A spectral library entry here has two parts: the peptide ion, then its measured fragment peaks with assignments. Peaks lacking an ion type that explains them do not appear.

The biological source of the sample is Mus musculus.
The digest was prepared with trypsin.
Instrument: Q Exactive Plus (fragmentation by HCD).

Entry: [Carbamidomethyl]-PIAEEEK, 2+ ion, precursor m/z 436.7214
[70.0656,569] <imm. P>
[84.0447,112] <imm. E-H2O>
[84.0812,307] <imm. K-NH3>
[86.0967,721] <imm. L/I>
[102.0549,92] <imm. E>
[127.0864,1000] <a1>
[129.1020,368] <y1-H2O>
[130.0860,189] <y1-NH3>
[147.1125,275] <y1>
[240.1698,216] <a2>
[258.1457,86] <y2-H2O>
[268.1646,46] <b2>
[276.1546,94] <y2>
[339.2016,46] <b3>
[387.1890,68] <y3-H2O>
[405.1983,56] <y3>
[605.2758,192] <y5>
[718.3613,107] <y6>
Posterior probability: 0.85

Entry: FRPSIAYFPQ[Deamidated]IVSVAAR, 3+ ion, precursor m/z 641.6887
[136.0755,518] <imm. Y>
[158.0921,111] <y1-NH3>
[175.1188,311] <y1>
[199.1074,232] <internal-PQ[Deamidated]-CO>
[201.1229,89] <internal-SI>
[215.1387,385] <internal-Q[Deamidated]I-CO>
[227.1021,500] <internal-PQ[Deamidated]>
[243.1334,631] <internal-Q[Deamidated]I>
[246.1554,352] <y2>
[287.1495,110] <b2-NH3>
[300.1667,70] <y3-NH3>
[304.1766,76] <b2>
[317.1919,96] <y3>
[340.1857,189] <internal-PQ[Deamidated]I>
[416.2629,130] <y4>
[418.2285,78] <b7++>
[471.2754,161] <y9++>
[503.2922,609] <y5>
[601.3488,63] <b5>
[602.3611,680] <y6>
[644.3873,89] <a6>
[672.3805,460] <b6>
[715.4460,536] <y7>
[807.4509,361] <a7>
[835.4456,772] <b7>
[844.4893,324] <y8>
[941.5406,1000] <y9>
[954.5172,567] <a8>
[982.5129,512] <b8>
[1180.6097,61] <a10>
[1208.6108,235] <b10>
Posterior probability: 0.99

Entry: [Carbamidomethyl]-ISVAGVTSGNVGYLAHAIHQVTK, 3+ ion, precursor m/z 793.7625
[185.1287,90] <internal-LA>
[201.1232,253] <internal-VT>
[228.1339,130] <internal-QV>
[230.1496,209] <a2>
[240.1340,1000] <b2-H2O>
[248.1606,87] <y2>
[258.1445,427] <b2>
[339.2023,652] <b3-H2O>
[347.2277,114] <y3>
[357.2148,110] <b3>
[428.2531,156] <b4>
[475.2864,142] <y4>
[485.2721,173] <b5>
[612.3467,247] <y5>
[796.4686,192] <y7>
[804.4372,127] <y15++>
[847.9495,156] <y16++>
[898.4761,408] <y17++>
[933.5244,258] <y8>
[948.0085,131] <y18++>
[976.5213,342] <y19++>
[1004.5646,292] <y9>
[1012.0381,340] <y20++>
[1061.5762,211] <y21++>
[1105.0918,111] <y22++>
[1117.6559,188] <y10>
[1280.7058,125] <y11>
[1337.7324,551] <y12>
[1436.8097,118] <y13>
[1607.8746,116] <y15>
[1694.8978,124] <y16>
[1795.9443,125] <y17>
Posterior probability: 0.85